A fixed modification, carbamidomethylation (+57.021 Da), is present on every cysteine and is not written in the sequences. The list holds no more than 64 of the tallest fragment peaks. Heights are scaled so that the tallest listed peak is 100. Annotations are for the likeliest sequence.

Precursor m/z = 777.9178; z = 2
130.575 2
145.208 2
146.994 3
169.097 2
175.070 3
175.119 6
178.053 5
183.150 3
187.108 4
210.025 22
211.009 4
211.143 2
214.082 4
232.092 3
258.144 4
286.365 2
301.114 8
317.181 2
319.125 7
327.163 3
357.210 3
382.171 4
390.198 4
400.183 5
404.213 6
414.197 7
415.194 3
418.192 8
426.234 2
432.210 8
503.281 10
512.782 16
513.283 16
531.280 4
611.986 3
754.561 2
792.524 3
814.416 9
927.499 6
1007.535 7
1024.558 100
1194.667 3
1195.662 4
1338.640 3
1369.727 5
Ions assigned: 175.119 y1 +R | 814.416 y6 | 927.499 y7 +I | 1024.558 y8 +P | 512.782 y8++ | 1194.667 y10 +GI | 187.108 b2 +VS | 418.192 b5 +SSG | 531.280 b6 +I | 1007.535 y8-NH3 | 169.097 b2-H2O | 400.183 b5-H2O | 390.198 a5 | 503.281 a6 | 175.070 int SS | 183.150 int IP-CO | 211.143 int IP | 214.082 int SSG-H2O | 232.092 int SSG | 258.144 int SGI | 319.125 int SSSG | 513.283 y8++ isotope
Proposed sequence: VSSSGIPIANYYKR
Posterior probability: 0.99
Mods: none; Chemical formula: C70H111N19O21; Calculated mass: 1553.8202 Da; Explained intensity: 68%; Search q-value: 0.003; Residues whose order the peaks leave open: V1-S2, A9-K13

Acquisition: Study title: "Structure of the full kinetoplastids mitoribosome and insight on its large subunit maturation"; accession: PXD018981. Species listed for the study: Leishmania tarentolae and Trypanosoma cruzi cruzi. Proteins precipitated in cold ammonium acetate/methanol, digested with trypsin, analysed by nanoLC-MS/MS on a Q Exactive Plus with EASY-nanoLC 1000, label-free. For digestion, trypsin was used.